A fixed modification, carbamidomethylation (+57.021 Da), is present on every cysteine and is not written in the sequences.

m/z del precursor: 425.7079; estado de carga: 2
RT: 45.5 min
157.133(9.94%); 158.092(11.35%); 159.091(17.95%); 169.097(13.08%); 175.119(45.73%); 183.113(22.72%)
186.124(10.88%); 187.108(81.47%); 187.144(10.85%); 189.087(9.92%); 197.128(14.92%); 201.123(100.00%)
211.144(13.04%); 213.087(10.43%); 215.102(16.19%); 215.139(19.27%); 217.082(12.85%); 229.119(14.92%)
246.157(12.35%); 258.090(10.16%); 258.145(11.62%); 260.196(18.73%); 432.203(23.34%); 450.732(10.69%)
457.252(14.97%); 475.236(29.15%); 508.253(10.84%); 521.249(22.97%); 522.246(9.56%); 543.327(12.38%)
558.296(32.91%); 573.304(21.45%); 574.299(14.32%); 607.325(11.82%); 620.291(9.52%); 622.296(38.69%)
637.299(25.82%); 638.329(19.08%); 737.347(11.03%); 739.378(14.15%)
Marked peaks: 175.119 = y1 +R; 246.157 = y2 +A; 521.249 = y4 +QM(ox); 622.296 = y5 +T; 229.119 = b2 +DL; 158.092 = y1-NH3; 457.252 = y4-CH4SO; 558.296 = y5-CH4SO; 201.123 = a2
Call: DLTQM(ox)AR
Probability correct: 98%
PTMs: oxidation on M5 | Elemental formula: C33H59N11O13S | Calculated mass: 849.4015 Da | Error: -0.2 ppm | Intensity explained: 36% | Cleavages seen: 4 of 6 | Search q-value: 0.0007 | Source protein: ATP-dependent Clp protease (clpC, O67325) | Protein positions: 162-168 | Organism: Aquifex aeolicus | Order not fixed by the main ion series: D1-L2, Q4-M5

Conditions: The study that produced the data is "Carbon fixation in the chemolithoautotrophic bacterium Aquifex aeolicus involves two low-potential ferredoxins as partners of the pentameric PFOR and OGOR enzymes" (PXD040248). Sample origin: Aquifex aeolicus. Proteolysis was carried out with trypsin. Which instrument and fragmentation? Q Exactive and HCD.